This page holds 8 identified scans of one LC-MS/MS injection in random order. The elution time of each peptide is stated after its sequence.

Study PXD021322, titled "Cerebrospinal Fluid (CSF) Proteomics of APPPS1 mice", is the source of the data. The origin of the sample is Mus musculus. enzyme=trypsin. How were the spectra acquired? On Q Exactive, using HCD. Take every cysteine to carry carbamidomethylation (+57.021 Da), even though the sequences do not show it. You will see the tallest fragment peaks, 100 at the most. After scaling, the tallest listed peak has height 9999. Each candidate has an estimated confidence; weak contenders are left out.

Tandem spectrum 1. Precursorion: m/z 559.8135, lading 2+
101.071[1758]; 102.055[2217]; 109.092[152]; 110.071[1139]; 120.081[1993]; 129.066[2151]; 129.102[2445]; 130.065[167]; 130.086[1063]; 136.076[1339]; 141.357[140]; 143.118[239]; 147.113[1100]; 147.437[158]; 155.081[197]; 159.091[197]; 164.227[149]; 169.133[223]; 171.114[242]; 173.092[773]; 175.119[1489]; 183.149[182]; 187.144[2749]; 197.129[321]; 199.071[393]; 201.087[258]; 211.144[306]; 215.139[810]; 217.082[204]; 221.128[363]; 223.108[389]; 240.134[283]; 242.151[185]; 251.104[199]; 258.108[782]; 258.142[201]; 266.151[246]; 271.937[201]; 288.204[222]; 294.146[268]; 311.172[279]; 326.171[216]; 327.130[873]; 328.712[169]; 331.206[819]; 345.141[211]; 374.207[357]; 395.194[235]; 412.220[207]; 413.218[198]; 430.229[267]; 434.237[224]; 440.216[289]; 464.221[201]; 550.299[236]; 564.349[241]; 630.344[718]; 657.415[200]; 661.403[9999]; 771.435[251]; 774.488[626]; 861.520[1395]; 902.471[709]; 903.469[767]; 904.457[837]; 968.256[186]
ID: GAESLPIYLR [99%]
Ions assigned:
661.40,y5
102.06,immonium E
129.07,b2
101.07,a2
175.12,y1
861.52,y7
136.08,immonium Y
327.13,b4-18
331.21,y5(2+)
258.11,b3
173.09,internal-AE-28
774.49,y6
199.07,internal-ES-18
374.21,internal-PIY
211.14,internal-LP
440.22,b5-18
201.09,internal-AE
564.35,y4
434.24,y3-17
288.20,y2
345.14,b4
217.08,internal-ES
183.15,internal-LP-28
Eluted at 111.8 min

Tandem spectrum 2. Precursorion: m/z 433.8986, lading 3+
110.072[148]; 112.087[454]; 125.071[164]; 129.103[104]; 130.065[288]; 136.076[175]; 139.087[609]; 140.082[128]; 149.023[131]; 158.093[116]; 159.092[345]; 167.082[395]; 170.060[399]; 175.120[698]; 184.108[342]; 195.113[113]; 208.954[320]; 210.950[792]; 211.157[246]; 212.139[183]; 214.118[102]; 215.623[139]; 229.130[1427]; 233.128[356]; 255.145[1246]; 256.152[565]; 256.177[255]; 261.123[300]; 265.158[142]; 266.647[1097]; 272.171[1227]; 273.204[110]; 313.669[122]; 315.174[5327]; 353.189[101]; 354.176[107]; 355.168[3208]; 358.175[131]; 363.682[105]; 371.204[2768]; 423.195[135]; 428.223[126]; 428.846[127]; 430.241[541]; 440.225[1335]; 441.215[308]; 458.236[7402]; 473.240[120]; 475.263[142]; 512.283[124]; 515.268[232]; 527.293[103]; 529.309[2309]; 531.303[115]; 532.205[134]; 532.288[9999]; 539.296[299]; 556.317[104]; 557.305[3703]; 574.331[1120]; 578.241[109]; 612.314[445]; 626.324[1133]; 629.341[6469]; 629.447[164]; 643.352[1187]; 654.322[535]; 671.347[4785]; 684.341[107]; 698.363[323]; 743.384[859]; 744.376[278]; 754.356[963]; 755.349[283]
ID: RVDSVNPPYPR [99%]
Ions assigned:
532.29,y4
458.24,b4
629.34,y5
315.17,y5(2+)
671.35,b6
557.31,b5
371.20,b3
529.31,a5
440.23,b4-18
255.15,y2-17
272.17,y2
643.35,a6
266.65,y4(2+)
743.38,y6
175.12,y1
430.24,a4
654.32,b6-17
112.09,immonium R-17
612.31,y5-17
233.13,internal-PY-28
261.12,internal-PY
539.30,b5-18
256.18,b2
136.08,immonium Y
358.18,internal-PPY
428.22,precursor-17(3+)
158.09,y1-17
195.11,internal-PP
354.18,b3-17
363.68,y6-17(2+)
214.12,internal-VN
353.19,b3-18
Eluted at 47.8 min

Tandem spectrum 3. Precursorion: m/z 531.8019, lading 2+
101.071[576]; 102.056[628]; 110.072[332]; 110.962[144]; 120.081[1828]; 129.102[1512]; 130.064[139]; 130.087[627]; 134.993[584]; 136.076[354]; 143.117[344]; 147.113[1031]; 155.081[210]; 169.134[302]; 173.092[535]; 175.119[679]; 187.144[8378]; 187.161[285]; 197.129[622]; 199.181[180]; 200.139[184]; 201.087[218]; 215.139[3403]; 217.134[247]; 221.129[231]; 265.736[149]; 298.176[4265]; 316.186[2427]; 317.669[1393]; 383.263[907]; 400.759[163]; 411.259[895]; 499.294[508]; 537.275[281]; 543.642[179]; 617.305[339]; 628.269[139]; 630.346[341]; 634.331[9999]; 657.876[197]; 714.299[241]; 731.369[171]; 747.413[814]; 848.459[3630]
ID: TLTIPFTNR [99%]
Ions assigned:
634.33,y5
187.14,a2
298.18,b3-18
848.46,y7
215.14,b2
316.19,b3
120.08,immonium F
317.67,y5(2+)
411.26,b4-18
747.41,y6
175.12,y1
197.13,b2-18
617.31,y5-17
537.28,y4
Eluted at 110.8 min

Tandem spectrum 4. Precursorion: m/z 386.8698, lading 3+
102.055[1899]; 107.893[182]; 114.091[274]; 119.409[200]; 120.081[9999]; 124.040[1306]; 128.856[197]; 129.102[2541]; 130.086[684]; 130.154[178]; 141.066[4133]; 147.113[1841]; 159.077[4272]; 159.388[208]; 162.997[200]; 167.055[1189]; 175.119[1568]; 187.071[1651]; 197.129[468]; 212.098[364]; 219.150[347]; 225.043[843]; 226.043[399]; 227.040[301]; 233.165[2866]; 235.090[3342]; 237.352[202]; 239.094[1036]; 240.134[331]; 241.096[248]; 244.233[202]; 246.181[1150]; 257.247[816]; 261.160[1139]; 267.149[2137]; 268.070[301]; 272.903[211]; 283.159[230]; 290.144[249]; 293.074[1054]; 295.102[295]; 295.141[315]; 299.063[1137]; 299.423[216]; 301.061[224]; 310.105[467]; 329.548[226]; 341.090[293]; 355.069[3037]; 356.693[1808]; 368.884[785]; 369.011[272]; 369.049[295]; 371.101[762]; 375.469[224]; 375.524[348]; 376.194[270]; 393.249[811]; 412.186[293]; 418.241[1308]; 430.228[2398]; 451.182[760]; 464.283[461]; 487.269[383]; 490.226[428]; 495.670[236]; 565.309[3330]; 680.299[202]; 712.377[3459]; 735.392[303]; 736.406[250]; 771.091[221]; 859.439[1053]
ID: GEIFFFKDR [99%]
Ions assigned:
120.08,immonium F
159.08,a2
712.38,y5
565.31,y4
233.17,internal-IF-28
430.23,y6(2+)
102.06,immonium E
356.69,y5(2+)
187.07,b2
175.12,y1
418.24,y3
261.16,internal-IF
859.44,y6
290.14,y2
283.16,y4(2+)
Eluted at 102.2 min

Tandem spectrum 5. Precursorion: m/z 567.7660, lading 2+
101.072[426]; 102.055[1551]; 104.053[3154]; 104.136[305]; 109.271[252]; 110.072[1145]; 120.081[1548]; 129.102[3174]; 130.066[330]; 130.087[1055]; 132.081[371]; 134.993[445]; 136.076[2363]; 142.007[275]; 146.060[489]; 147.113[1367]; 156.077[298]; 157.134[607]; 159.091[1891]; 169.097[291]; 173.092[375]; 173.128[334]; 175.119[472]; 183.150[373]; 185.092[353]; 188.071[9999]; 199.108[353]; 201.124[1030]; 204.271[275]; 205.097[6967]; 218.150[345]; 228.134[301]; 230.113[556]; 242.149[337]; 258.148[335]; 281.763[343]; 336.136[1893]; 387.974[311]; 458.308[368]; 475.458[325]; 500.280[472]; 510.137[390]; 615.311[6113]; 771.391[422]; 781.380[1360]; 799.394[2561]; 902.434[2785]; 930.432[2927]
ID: TRLEDPSMW [98%]
Ions assigned:
205.10,y1
615.31,b5
104.05,immonium M
930.43,b8
902.43,a8
799.39,b7
336.14,y2
159.09,immonium W
102.06,immonium E
781.38,b7-18
500.28,b4
185.09,internal-PS
Eluted at 100.6 min

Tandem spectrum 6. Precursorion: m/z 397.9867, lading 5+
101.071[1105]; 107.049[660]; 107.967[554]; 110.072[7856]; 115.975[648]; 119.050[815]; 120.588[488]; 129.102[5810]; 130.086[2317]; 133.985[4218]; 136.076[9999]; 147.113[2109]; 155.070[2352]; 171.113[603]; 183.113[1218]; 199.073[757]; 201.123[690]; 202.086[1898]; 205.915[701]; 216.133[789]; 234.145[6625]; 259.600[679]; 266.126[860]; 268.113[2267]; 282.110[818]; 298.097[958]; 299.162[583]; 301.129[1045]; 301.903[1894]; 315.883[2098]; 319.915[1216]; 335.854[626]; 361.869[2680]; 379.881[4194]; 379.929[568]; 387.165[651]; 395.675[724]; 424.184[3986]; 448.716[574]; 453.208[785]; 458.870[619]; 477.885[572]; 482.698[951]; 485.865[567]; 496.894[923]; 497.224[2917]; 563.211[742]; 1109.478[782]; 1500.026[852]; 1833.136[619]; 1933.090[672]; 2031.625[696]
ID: CHAGHLNGVYHQGGTYSK [99%]
Ions assigned:
136.08,immonium Y
110.07,immonium H
234.15,y2
129.10,y1-18
424.18,b8(2+)
130.09,y1-17
147.11,y1
101.07,immonium Q
301.13,internal-YH
298.10,b2
496.89,b14(3+)
266.13,internal-HQ
282.11,b5(2+)
216.13,y2-18
1109.48,b10
563.21,b5
395.68,b7(2+)
387.17,b7-17(2+)
458.87,b12(3+)
477.89,b13(3+)
Eluted at 18.2 min

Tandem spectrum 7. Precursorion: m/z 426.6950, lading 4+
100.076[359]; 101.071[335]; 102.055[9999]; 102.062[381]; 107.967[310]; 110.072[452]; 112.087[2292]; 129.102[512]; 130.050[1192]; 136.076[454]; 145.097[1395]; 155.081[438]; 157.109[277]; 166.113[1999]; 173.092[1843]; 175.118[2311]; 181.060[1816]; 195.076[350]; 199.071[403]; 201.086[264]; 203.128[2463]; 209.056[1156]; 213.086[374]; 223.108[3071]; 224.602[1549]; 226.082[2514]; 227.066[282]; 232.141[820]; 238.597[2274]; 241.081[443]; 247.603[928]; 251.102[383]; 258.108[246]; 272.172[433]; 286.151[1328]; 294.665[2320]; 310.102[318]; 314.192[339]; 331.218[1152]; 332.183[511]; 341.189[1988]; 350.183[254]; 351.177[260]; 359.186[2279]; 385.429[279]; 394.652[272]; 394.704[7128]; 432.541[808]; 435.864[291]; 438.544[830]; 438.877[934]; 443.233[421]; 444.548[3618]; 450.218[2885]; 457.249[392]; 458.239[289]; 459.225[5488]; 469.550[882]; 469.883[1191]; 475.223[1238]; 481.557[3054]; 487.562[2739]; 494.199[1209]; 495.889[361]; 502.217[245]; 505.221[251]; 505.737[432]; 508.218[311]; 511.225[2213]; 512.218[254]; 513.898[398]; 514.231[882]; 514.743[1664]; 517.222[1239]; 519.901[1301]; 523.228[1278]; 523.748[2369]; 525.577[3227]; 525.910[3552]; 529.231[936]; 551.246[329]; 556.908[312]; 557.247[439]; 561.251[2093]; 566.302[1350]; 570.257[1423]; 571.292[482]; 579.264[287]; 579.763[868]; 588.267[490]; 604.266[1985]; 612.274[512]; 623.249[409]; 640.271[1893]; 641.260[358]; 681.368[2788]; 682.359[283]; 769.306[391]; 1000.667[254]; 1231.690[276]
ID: ENEREEEAEQERR [99%]
Ions assigned:
102.06,a1
394.70,y6(2+)
459.23,y7(2+)
444.55,y10(3+)
525.91,y12(3+) isotope
525.58,y12(3+)
450.22,y7-18(2+)
487.56,y11(3+)
226.08,b2-18
523.75,y8(2+)
294.67,y4(2+)
175.12,y1
112.09,immonium R-17
359.19,y5(2+)
511.23,b4-18
166.11,y2(2+)
640.27,b5-18
173.09,internal-EA-28
514.74,y8-18(2+)
286.15,y4-17(2+)
494.20,b8(2+)
331.22,y2
529.23,b4
588.27,y9(2+)
571.29,y4-17
443.23,y3-17
769.31,b6-18
641.26,b5-17
314.19,y2-17
101.07,immonium Q
579.26,y9-18(2+)
227.07,b2-17
157.11,y1-18
201.09,internal-EA
350.18,y5-18(2+)
258.11,internal-EQ
Eluted at 13.9 min

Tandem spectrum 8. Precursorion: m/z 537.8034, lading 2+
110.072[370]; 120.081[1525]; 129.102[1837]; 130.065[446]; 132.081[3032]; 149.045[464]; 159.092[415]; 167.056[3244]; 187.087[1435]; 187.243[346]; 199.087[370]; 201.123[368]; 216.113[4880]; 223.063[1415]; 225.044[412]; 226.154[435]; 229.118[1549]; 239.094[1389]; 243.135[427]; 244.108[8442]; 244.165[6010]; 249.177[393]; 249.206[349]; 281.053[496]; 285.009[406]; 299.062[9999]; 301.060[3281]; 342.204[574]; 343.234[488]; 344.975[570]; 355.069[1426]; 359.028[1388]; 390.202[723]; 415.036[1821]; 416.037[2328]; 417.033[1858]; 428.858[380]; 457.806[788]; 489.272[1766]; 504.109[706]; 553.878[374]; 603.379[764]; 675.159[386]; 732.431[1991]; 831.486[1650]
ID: GWVELFVPK [99%]
Ions assigned:
244.11,b2
244.17,y2
216.11,a2
732.43,y6
129.10,y1-18
489.27,internal-VELF
831.49,y7
120.08,immonium F
603.38,y5
390.20,internal-ELF
342.20,internal-VEL
343.23,y3
226.15,y2-18
159.09,immonium W
Eluted at 155.9 min